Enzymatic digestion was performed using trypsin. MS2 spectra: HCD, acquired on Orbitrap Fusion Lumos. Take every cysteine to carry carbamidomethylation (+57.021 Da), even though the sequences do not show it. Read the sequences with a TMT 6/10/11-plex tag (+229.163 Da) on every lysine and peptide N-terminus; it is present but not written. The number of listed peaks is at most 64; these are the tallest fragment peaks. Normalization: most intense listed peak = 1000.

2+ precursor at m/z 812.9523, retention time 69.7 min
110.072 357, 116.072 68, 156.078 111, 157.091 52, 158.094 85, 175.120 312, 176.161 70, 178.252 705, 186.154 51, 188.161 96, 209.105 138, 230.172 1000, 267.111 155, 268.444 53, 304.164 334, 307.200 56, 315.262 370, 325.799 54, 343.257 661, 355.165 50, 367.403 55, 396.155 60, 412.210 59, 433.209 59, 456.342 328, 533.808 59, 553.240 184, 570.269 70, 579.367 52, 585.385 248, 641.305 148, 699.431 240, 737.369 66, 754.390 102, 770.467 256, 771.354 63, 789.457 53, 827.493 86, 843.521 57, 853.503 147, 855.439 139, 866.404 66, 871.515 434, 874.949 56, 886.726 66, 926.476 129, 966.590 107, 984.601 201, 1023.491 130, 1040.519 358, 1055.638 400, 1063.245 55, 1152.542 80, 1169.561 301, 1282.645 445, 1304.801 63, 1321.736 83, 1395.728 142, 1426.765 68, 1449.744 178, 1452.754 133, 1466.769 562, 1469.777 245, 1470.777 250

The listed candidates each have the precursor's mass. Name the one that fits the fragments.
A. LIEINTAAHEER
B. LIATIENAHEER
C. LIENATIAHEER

Final answer: C, LIENATIAHEER. b and y ions with a match: 14 for A, 12 for B and 20 for C.

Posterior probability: 99%
Interpreted peaks:
- 110.072: H immonium
- 158.094: y1-NH3+
- 175.120: y1+
- 209.105: AH internal
- 230.172: tag ion
- 267.111: HE internal
- 304.164: y2+
- 315.262: a1+
- 343.257: b1+
- 396.155: HEE internal
- 433.209: y3+
- 456.342: b2+
- 553.240: y4-NH3+
- 570.269: y4+
- 585.385: b3+
- 641.305: y5+
- 699.431: b4+
- 737.369: y6-NH3+
- 754.390: y6+
- 770.467: b5+
- 843.521: a6+
- 853.503: b6-H2O+
- 855.439: y7+
- 871.515: b6+
- 926.476: y8+
- 966.590: b7-H2O+
- 984.601: b7+
- 1023.491: y9-NH3+
- 1040.519: y9+
- 1055.638: b8+
- 1152.542: y10-NH3+
- 1169.561: y10+
- 1282.645: y11+
- 1321.736: b10+